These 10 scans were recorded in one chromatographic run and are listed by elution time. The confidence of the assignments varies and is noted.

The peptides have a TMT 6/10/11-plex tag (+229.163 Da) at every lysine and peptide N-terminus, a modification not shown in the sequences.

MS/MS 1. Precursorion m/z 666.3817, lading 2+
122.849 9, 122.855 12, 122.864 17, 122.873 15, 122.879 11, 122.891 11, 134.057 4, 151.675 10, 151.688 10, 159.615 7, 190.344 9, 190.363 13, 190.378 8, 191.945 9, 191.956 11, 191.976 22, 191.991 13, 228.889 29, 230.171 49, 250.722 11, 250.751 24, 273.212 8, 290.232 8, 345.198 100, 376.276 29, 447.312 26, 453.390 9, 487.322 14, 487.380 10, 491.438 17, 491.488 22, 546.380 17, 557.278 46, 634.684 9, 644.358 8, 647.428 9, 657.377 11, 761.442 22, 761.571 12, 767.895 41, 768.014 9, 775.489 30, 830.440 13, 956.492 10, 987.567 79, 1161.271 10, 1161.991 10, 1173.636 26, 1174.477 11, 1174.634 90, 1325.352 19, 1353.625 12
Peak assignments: 376.276 is y_1+ +K, 447.312 is y_2+ +A, 546.380 is y_3+ +V, 647.428 is y_4+ +T, 775.489 is y_5+ +Q, 987.567 is y_7+ +PD, 345.198 is b_1+ +D, 557.278 is b_3+ +PD, 956.492 is b_7+, 657.377 is precursor-H2O++, 230.171 is intact tag
Likeliest peptide: DPDQTVAK [0.95]
Bond coverage: 6 of 7 | Observed mass: 1330.749 Da

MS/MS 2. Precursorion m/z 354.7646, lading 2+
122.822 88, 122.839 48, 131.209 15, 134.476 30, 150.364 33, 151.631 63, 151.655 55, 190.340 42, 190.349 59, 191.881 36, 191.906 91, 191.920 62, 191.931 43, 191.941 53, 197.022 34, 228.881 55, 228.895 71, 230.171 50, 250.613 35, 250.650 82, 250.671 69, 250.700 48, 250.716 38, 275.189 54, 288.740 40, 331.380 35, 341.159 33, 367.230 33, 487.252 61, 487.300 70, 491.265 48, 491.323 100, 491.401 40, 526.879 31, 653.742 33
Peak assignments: none
Likeliest peptide: not identified
Observed mass: 707.515 Da

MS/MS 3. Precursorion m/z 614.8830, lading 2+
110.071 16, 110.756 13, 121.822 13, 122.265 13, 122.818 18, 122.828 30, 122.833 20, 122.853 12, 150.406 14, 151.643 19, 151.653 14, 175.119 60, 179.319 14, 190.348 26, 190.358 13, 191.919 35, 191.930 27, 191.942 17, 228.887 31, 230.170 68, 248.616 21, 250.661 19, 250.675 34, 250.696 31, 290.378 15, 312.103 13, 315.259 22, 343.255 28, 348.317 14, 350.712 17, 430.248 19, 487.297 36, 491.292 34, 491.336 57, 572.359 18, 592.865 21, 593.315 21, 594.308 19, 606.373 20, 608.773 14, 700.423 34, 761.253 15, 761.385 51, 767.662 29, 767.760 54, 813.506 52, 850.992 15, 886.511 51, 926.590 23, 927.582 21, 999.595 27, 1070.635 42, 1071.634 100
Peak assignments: 175.119 is y_1+ +R, 886.511 is y_7+, 343.255 is b_1+ +L, 572.359 is b_3+ +TQ, 700.423 is b_4+ +Q, 813.506 is b_5+ +L, 926.590 is b_6+ +L, 315.259 is a_1+, 606.373 is precursor-NH3++, 230.170 is intact tag
Likeliest peptide: LTQQLLQR [0.80] or none of these [0.20]
Observed mass: 1227.751 Da

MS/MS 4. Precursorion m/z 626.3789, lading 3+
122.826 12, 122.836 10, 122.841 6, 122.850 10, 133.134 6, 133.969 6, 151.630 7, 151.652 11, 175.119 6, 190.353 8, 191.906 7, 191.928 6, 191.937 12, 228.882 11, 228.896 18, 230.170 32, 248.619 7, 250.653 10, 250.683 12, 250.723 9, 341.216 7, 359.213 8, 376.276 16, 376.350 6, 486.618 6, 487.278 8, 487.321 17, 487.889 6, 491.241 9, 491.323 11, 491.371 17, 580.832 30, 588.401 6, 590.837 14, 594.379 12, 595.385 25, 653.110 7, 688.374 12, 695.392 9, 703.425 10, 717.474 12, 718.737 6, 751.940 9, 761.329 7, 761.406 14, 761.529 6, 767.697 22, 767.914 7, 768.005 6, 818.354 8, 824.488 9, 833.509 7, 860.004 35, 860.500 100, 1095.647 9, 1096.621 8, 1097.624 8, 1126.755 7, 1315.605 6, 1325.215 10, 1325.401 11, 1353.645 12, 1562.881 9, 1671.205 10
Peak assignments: 376.276 is y_1+ +K, 717.474 is y_4+ +LLD, 595.385 is y_6++ +KD, 359.213 is b_1+ +E, 688.374 is b_4+ +TDL, 580.832 is b_6++ +KD, 230.170 is intact tag
Likeliest peptide: ETDLKDLLDK [0.55] or none of these [0.45]
Observed mass: 1876.115 Da

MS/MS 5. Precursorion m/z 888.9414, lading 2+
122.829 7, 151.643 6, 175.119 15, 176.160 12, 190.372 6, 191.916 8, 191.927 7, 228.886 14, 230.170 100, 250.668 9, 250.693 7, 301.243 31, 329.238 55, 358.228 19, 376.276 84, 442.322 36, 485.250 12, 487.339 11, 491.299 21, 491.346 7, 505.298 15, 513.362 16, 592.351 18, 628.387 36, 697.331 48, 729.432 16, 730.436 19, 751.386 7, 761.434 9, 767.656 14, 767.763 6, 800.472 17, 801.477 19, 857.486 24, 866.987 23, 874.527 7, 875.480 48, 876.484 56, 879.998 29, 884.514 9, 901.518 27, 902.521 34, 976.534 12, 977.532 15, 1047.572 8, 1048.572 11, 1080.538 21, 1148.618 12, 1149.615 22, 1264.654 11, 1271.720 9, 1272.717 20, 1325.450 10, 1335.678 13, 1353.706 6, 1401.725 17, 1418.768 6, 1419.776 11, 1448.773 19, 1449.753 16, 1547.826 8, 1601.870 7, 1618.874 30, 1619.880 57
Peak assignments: 175.119 is y_1+ +R, 485.250 is y_3+ +FY, 697.331 is y_5+ +PD, 751.386 is b_5+, 1080.538 is b_8+ +LTD, 230.170 is intact tag
Likeliest peptide: ASYAELTDPDFYR [0.45] or none of these [0.55]
Observed mass: 1775.868 Da

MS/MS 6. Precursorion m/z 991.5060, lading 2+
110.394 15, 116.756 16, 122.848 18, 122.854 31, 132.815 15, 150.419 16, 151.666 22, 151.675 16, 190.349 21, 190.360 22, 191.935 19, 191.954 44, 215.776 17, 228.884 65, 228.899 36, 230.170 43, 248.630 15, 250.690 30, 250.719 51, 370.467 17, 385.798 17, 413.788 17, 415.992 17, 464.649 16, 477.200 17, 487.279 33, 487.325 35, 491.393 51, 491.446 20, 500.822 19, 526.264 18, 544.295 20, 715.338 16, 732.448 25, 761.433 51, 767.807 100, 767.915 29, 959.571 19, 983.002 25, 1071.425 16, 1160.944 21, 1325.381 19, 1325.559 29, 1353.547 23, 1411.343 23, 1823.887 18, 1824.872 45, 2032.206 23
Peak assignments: none
Likeliest peptide: unassigned
Observed mass: 1980.997 Da

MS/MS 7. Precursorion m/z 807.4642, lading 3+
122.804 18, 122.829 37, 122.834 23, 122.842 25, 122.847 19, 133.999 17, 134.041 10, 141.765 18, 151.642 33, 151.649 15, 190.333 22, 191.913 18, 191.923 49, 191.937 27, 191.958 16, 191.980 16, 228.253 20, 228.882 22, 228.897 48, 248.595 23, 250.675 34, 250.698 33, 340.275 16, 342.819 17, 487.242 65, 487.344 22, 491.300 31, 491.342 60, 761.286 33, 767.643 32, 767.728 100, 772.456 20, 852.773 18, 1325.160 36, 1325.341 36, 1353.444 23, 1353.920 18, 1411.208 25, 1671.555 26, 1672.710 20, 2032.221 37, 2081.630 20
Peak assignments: none
Likeliest peptide: no peptide assigned
Observed mass: 2419.371 Da

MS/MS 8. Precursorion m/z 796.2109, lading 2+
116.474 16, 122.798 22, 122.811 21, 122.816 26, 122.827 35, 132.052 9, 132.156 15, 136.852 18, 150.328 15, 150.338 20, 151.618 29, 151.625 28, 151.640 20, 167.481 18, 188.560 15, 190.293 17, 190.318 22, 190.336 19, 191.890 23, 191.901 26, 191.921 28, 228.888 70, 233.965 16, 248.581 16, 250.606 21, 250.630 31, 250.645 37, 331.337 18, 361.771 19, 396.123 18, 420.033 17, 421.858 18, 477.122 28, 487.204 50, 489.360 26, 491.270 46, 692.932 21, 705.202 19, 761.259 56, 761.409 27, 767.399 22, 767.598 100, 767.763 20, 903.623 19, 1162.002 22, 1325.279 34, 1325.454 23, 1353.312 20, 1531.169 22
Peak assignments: none
Likeliest peptide: no confident match
Observed mass: 1590.407 Da

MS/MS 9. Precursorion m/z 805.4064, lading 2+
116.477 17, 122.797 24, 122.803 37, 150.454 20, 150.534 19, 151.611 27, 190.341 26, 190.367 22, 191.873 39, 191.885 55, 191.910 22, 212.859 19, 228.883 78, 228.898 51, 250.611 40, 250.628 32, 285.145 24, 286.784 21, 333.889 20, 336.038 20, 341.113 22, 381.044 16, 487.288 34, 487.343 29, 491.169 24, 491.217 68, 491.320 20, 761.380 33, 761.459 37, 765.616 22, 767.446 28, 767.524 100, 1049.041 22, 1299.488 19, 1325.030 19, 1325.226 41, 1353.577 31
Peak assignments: none
Likeliest peptide: none found
Observed mass: 1608.798 Da

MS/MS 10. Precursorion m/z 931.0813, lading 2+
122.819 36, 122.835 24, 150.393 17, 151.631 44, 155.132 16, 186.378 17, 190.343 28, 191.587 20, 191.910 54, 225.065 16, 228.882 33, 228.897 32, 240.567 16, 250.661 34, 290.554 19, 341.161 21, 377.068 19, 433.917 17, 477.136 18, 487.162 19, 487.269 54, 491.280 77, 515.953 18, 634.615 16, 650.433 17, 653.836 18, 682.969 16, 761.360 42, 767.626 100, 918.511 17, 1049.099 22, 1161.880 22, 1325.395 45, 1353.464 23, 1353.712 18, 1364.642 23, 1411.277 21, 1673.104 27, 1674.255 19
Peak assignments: none
Likeliest peptide: no peptide assigned
Observed mass: 1860.148 Da

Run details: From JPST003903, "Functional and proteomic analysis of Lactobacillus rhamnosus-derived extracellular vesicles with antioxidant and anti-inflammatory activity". Taxonomy: Lacticaseibacillus rhamnosus. The study compares the proteomes of naturally secreted extracellular vesicles (EVs) and artificially generated cell-derived vesicles (CDVs) from a water kefir isolate of Lactobacillus rhamnosus. The vesicle types were also compared in antioxidant and anti-inflammatory cell assays. Six samples were TMT 6-plex labelled and pooled into one LC-MS/MS run. Experimental condition: strain: BS-Pro-8 (KCTC 15876BP); material: bacterial vesicles (extracellular vesicles and cell-derived vesicles, pooled); method: TMT 6-plex, nano-LC C18, Orbitrap Exploris 480; tmt channels: extracellular vesicles and cell-derived vesicles. Cleavage enzyme: trypsin. For these spectra the fragmentation method was HCD.